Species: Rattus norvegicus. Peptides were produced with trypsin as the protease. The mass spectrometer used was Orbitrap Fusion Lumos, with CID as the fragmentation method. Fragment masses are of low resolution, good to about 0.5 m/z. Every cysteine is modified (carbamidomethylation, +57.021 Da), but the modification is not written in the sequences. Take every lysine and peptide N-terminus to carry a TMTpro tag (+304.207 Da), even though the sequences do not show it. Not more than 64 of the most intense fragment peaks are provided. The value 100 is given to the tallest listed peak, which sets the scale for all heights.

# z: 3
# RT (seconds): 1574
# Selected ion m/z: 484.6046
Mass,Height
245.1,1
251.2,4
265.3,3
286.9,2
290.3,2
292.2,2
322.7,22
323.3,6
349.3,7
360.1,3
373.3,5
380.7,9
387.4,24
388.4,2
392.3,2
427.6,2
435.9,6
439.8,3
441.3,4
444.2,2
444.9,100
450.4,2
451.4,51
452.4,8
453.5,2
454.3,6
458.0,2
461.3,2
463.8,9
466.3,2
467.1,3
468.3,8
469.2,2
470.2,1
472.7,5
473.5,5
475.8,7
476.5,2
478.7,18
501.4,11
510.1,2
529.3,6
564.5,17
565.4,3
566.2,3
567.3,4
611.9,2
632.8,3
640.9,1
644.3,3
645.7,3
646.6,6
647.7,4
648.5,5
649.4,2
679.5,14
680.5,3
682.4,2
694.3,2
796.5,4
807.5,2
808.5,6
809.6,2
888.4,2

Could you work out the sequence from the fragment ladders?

Converting the precursor at m/z 484.6046 (3+) to neutral mass gives 1450.792 Da.

Stepping through the y ions from the C-terminus, beginning from water plus a proton (19.018):
y1 451.4: +432.4 = K(+304.21)
y2 564.5: +113.1 = L/I
y3 679.5: +115.0 = D
y4 808.5: +129.0 = E
Difference between MH+ and the last y ion: 643.3 = an unread stretch

Take a proton (1.007) as the start and read the b series from the N-terminus:
b2 529.3: +528.3 = possibly H + S, after taking off the terminal +304.21 (order not shown)
b3 644.3: +115.0 = D
b5 888.4: +244.1 = possibly D + E, or F + P, or L/I + M, or M(+15.99) + P (order not shown)
What remains between the final b ion and the whole peptide (MH+, less water)? 545.4 = possibly K(+304.21) + L/I (order not shown)

Combined: <528.3>DEDLK. These steps give only the mass of each gap. Read L as L or I.

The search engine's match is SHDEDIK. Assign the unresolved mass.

[TMTpro]-SH accounts for the 528.3 gap (calc. 528.298).
Peptide mass: 1450.791 Da (calculated).

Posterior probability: 99%
Peaks accounted for: {"444.9": "b5^2", "451.4": "y1", "387.4": "b4^2", "322.7": "b3^2", "478.7": "precursor-H2O^3", "564.5": "y2", "679.5": "y3", "501.4": "b6^2 or a2", "452.4": "y1 iso1", "529.3": "b2", "808.5": "y4", "680.5": "y3 iso1", "565.4": "y2 iso1", "644.3": "b3", "888.4": "b5", "809.6": "y4 iso1"}